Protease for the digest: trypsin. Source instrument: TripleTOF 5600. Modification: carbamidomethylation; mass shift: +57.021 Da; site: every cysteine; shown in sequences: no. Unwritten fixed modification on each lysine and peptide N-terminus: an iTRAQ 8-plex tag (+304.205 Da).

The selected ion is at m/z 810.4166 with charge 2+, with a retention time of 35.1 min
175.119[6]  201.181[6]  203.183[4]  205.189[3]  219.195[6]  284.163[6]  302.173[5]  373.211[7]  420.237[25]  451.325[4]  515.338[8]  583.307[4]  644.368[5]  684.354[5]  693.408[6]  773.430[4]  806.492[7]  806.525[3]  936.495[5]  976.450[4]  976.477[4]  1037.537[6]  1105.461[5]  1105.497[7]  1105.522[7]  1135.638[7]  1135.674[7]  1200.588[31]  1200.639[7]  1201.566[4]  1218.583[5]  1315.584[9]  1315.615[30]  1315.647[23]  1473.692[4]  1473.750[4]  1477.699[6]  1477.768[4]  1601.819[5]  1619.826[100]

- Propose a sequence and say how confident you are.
  DYTYEELLNR
Match confidence: firm, 99%

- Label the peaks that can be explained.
  * 175.119 = y1
* 515.338 = y4
* 644.368 = y5
* 773.430 = y6
* 936.495 = y7
* 1037.537 = y8
* 1200.588 = y9
* 420.237 = b1
* 583.307 = b2
* 684.354 = b3
* 976.450 = b5
* 1105.497 = b6
* 1218.583 = b7
* 1619.826 = precursor